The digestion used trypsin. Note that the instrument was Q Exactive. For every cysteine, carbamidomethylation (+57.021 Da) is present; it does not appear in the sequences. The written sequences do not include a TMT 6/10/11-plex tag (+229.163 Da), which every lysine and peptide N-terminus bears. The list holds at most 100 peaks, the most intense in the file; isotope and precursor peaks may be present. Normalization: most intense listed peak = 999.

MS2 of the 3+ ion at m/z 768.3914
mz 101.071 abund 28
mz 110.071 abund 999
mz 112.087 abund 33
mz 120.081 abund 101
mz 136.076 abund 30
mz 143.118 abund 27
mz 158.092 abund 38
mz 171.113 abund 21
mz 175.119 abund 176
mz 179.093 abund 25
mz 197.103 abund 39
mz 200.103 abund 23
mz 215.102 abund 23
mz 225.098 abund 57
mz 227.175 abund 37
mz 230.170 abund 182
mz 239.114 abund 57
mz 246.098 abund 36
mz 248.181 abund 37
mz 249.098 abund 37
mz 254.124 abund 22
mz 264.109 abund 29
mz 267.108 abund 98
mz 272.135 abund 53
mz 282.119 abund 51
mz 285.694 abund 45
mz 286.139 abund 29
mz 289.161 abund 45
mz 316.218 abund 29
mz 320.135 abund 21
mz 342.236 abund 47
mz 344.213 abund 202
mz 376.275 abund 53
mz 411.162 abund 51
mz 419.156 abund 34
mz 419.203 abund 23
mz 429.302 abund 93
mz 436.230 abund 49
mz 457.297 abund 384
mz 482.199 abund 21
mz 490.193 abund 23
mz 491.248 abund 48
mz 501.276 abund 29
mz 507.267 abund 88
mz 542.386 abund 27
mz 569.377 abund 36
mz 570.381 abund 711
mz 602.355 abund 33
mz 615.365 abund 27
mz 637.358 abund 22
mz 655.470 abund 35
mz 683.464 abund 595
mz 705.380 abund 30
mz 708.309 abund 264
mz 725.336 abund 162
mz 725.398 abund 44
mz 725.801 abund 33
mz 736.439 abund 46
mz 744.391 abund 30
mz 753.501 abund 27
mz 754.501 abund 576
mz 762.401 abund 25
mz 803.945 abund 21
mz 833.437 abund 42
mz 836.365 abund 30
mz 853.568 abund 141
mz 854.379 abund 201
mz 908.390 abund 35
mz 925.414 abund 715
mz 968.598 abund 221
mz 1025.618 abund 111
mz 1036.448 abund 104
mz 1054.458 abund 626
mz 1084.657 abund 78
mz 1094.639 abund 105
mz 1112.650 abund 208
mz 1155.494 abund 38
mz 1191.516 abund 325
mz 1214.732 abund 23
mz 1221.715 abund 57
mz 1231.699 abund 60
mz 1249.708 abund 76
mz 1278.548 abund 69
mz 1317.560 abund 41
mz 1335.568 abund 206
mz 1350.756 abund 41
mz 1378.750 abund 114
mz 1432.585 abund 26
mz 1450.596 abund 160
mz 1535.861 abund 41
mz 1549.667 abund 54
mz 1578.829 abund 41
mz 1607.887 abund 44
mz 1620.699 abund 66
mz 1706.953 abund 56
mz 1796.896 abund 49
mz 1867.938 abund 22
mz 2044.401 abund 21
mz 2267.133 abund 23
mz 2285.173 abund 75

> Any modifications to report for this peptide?
Yes, this peptide carries dioxidation on W14.

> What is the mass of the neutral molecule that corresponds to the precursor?
The value is 2302.152 Da, the product of (m/z − 1.00728) and 3.

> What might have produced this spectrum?
1) NILIAVDGSHEAEW[Dioxidation]AFNR (prob. 90%)

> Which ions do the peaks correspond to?
ion	m/z
H immonium	110.071
R-NH3 immonium	112.087
F immonium	120.081
internal-AV-CO	143.118
y1-NH3	158.092
internal-AV	171.113
y1	175.119
internal-SH-CO	197.103
internal-VD	215.102
internal-SH	225.098
internal-IL	227.175
whole tag	230.170
internal-HE-CO	239.114
internal-HE-H2O	249.098
internal-GSH-H2O	264.109
internal-HE	267.108
y2-NH3	272.135
internal-GSH	282.119
internal-AVD	286.139
y2	289.161
a1	316.218
b1	344.213
internal-GSHE	411.162
internal-AEW[Dioxidation]	419.156
y3-NH3	419.203
a2	429.302
y3	436.230
b2	457.297
internal-AEW[Dioxidation]A	490.193
y4	507.267
a3	542.386
b3	570.381
a4	655.470
b4	683.464
y5-NH3	708.309
y5	725.336
b12++	725.398
y12++	725.801
b5	754.501
y6-H2O	836.365
b6	853.568
y6	854.379
y7-NH3	908.390
y7	925.414
b7	968.598
b8	1025.618
y8-H2O	1036.448
y8	1054.458
a9	1084.657
b9-H2O	1094.639
b9	1112.650
y9	1191.516
a10	1221.715
b10-H2O	1231.699
b10	1249.708
y10	1278.548
y11-H2O	1317.560
y11	1335.568
a11	1350.756
b11	1378.750
y12-H2O	1432.585
y12	1450.596
y13	1549.667
b13	1578.829
y14	1620.699
b14	1796.896
b15	1867.938

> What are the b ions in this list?
b1, b2, b3, b4, b5, b6, b7, b8, b9, b10, b11, b12, b13, b14 and b15.

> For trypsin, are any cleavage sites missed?
It has none.

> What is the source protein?
Putative universal stress protein SAV1710 (SAV1710, Q99TF3), residues 6 to 23.